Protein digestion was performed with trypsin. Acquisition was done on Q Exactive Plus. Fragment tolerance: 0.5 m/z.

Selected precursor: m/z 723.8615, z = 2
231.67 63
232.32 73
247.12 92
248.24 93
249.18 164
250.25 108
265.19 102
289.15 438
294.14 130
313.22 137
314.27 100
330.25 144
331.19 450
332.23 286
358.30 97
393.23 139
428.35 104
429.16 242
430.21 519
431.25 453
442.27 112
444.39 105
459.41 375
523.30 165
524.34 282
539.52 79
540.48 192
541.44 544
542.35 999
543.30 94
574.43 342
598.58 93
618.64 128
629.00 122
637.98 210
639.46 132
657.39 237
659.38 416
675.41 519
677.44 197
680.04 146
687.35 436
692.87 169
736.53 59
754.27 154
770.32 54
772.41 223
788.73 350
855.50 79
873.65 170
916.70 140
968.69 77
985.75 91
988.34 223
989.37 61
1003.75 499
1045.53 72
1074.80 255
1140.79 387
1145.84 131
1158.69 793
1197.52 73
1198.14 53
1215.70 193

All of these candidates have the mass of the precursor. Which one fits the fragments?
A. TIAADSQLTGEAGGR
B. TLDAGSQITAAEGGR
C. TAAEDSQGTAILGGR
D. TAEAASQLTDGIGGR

D, sequence TAEAASQLTDGIGGR.

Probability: 0.99
Peak annotations:
ion	m/z
y2+	232.32
y3+	289.15
y5+	459.41
y6+	574.43
y7+	675.41
y8+	788.73
y9+	916.70
y10+	1003.75
y11+	1074.80
y12+	1145.84
y13++	637.98
b5+	444.39
b7+	659.38
b8+	772.41
b9+	873.65
b11+	1045.53
b12+	1158.69
b13+	1215.70
y5-NH3+	442.27
y7-H2O+	657.39
b9-H2O+	855.50
b13-H2O+	1197.52